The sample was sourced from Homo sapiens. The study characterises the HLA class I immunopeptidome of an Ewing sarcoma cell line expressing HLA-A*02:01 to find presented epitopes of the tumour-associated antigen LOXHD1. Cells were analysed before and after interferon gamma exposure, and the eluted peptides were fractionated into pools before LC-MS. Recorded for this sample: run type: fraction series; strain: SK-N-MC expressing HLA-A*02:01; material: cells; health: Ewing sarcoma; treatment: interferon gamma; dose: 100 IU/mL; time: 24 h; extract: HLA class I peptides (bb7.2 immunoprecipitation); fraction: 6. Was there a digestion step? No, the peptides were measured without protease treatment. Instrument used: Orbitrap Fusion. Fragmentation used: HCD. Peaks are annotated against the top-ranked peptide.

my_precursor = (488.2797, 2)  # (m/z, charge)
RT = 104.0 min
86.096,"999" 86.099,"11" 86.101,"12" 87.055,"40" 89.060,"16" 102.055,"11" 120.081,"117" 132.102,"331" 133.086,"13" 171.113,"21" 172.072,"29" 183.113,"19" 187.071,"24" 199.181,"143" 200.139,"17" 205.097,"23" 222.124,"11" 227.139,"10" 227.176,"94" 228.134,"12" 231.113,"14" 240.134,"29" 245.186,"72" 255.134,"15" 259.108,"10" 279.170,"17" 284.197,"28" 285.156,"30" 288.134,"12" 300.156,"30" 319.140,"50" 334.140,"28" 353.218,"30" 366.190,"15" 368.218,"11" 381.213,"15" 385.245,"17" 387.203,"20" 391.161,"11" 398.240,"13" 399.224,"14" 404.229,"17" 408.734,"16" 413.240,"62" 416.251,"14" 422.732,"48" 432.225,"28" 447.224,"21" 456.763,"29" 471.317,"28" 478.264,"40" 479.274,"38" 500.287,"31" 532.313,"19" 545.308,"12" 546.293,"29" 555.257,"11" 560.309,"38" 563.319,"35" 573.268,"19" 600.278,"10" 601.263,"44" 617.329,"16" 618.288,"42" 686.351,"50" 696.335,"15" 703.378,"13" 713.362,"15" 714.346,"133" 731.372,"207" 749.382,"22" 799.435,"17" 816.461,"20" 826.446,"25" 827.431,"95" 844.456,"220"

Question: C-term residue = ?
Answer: L/I, leucine or isoleucine.

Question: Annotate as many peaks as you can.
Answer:
| m/z | ion |
|---|---|
| 132.10 | y1 |
| 245.19 | y2 |
| 416.25 | y4 |
| 563.32 | y5 |
| 749.38 | y7 |
| 227.18 | b2 |
| 284.20 | b3 |
| 413.24 | b4 |
| 560.31 | b5 |
| 617.33 | b6 |
| 731.37 | b7 |
| 844.46 | b8 |
| 398.24 | y4-H2O |
| 399.22 | y4-NH3 |
| 546.29 | y5-NH3 |
| 713.36 | b7-H2O |
| 714.35 | b7-NH3 |
| 826.45 | b8-H2O |
| 827.43 | b8-NH3 |
| 199.18 | a2 |
| 385.25 | a4 |
| 532.31 | a5 |
| 703.38 | a7 |
| 816.46 | a8 |
| 479.27 | prec-H2O²⁺ |
| 171.11 | int. LG |
| 172.07 | int. GN |
| 187.07 | int. GE |
| 200.14 | int. NL-CO |
| 205.10 | int. FG |
| 228.13 | int. NL |
| 285.16 | int. GNL |
| 300.16 | int. LGE |
| 319.14 | int. FGN |
| 334.14 | int. GEF |
| 391.16 | int. GEFG |
| 432.23 | int. FGNL |
| 447.22 | int. LGEF |
| 86.10 | immonium L/I |
| 87.06 | immonium N |
| 102.06 | immonium E |
| 120.08 | immonium F |

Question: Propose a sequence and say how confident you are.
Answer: ILGEFGNLI
Confidence: 0.98

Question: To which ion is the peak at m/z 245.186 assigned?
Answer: Peak at m/z 245.186, assigned y2: the last 2 residues (LI), charge 1+.

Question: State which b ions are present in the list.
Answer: b2, b3, b4, b5, b6, b7 and b8.

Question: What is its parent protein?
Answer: AP-2 complex subunit alpha-1 (AP2A1, O95782), residues 503 to 511 (not unique: other genes encoding it, 1).

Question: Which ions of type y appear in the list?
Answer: y1, y2, y4, y5 and y7.